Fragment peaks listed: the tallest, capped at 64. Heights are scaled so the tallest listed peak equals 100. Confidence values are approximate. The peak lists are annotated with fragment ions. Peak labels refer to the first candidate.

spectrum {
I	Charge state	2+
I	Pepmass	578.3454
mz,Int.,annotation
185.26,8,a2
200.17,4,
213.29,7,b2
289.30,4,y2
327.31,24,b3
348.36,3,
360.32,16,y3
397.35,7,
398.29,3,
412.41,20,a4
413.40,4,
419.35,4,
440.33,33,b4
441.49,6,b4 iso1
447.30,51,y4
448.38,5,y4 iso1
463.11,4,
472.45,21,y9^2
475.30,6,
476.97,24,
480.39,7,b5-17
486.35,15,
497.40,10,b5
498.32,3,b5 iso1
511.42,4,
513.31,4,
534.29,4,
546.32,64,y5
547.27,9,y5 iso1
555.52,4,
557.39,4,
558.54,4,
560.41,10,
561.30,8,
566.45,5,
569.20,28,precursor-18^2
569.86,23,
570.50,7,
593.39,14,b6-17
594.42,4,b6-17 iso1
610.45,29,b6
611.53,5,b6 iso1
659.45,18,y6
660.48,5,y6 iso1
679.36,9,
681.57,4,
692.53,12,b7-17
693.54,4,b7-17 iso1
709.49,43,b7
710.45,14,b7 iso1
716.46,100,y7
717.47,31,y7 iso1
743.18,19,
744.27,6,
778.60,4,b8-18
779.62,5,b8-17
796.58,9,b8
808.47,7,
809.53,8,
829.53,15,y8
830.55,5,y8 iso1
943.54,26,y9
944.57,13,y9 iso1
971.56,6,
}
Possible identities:
1) LVNIGIVSANR - very high, 99%
Mods: none
Chemical formula: C50H90N16O15
Mass error: -0.8 ppm
Explained intensity: 76%
Backbone bonds with an ion: 8 of 10
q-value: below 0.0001

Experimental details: Organisms in this study: Bathymodiolus thermophilus and Bathymodiolus azoricus. Recorded for this sample: material: gill tissue. enzyme=trypsin. MS2 resolution: low (0.5 m/z tolerance).